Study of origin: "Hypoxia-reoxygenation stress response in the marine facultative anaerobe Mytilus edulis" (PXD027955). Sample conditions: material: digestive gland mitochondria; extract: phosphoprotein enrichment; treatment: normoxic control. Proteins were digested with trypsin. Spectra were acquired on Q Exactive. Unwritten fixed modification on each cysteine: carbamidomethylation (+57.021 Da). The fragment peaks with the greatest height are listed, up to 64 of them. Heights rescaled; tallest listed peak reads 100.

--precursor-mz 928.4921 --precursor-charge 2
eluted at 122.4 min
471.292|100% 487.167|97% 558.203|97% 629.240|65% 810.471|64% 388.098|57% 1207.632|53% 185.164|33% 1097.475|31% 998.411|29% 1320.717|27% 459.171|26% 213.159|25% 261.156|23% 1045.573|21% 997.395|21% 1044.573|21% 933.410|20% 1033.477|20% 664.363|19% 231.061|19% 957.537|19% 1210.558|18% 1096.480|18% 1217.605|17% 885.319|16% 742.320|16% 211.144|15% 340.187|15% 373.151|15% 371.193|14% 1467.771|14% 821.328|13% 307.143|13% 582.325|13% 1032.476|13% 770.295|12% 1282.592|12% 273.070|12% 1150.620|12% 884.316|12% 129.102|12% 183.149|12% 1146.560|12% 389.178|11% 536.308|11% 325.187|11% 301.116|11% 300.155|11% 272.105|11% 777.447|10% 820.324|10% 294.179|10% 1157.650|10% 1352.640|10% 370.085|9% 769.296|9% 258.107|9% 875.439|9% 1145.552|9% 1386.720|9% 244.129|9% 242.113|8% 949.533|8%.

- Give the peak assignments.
    261.16 y2
  471.29 y4
  810.47 y7
  957.54 y8
  1044.57 y9
  1157.65 y10
  1386.72 y12
  213.16 b2
  129.10 y1-H2O
  244.13 y2-NH3
  582.33 y5-H2O
  185.16 a2
  258.11 ADA internal
  300.16 LAD internal
  301.12 DAN internal
  325.19 PLN internal
  340.19 PLE internal
  371.19 LADA internal
  1045.57 y9 isotope

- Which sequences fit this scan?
  VLADANDLSFPLEPLNK [99%]
Probably mixed in: MSATFIGNSTAIQELFK (2+, m/z 929.47): y2 294.18, y4 536.31, y5 664.36, y6 777.45, y8 949.53, y11 1207.63, y12 1320.72